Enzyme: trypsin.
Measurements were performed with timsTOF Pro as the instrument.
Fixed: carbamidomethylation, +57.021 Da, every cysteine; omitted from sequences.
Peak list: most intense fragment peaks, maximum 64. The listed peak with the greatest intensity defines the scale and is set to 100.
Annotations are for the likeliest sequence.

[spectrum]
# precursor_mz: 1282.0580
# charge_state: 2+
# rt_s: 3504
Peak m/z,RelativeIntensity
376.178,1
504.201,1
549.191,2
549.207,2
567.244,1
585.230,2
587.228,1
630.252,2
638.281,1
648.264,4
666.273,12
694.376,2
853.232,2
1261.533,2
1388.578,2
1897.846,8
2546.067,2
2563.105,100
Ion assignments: 694.376: y6, 1388.578: y12, 1897.846: y17, 666.273: b7, 549.191: b6-H2O, 648.264: b7-H2O, 638.281: a7, 2563.105: p
Match: DGYSGSVPQNAVETCSGCDIYVGK 60%
Measured neutral mass: 2562.101 Da